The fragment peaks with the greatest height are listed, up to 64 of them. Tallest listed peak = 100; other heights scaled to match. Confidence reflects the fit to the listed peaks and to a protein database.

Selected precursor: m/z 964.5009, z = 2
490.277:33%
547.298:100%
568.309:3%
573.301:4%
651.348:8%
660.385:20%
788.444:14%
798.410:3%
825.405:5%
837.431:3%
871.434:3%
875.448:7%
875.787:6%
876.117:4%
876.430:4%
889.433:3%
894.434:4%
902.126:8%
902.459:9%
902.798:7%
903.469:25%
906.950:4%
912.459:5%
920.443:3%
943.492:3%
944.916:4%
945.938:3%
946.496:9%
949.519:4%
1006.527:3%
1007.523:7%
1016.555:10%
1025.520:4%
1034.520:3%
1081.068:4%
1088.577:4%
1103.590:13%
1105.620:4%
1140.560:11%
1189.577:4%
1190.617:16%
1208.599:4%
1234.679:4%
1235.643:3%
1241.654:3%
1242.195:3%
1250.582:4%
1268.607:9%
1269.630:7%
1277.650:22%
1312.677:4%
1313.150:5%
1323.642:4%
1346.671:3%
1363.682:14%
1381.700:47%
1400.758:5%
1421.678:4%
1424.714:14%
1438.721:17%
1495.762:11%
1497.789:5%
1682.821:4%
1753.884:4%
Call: YGLVAFSSSLDQIGPFAR - high
Modifications: none | Formula: C89H134N22O26 | Calculated monoisotopic mass: 1926.9840 Da | Precursor error: +1.7 ppm | Intensity explained: 71% | Bond coverage: 13 of 17 | Precursor neutral mass: 1926.987 Da
Peak identities:
| m/z | ion |
|---|---|
| 490.277 | y(4) |
| 547.298 | y(5) |
| 651.348 | b(6) |
| 660.385 | y(6) |
| 788.444 | y(7) |
| 825.405 | b(8) |
| 894.434 | b(9)-H2O |
| 903.469 | y(8) |
| 912.459 | b(9) |
| 1007.523 | b(10)-H2O |
| 1016.555 | y(9) |
| 1025.520 | b(10) |
| 1103.590 | y(10) |
| 1140.560 | b(11) |
| 1190.617 | y(11) |
| 1268.607 | b(12) |
| 1277.650 | y(12) |
| 1363.682 | b(13)-H2O |
| 1381.700 | b(13) |
| 1421.678 | b(14)-NH3 |
| 1424.714 | y(13) |
| 1438.721 | b(14) |
| 1495.762 | y(14) |
| 1682.821 | b(16) |
| 1753.884 | b(17) |

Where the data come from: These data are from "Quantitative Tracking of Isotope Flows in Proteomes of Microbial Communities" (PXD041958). Sample conditions: organism: acid mine drainage microbial community; material: biofilm; time: time point 0; setting: laboratory bioreactor, 40 °C, aerobic. The proteins were cleaved with trypsin. MS2 spectra: CID, acquired on LTQ Orbitrap Velos.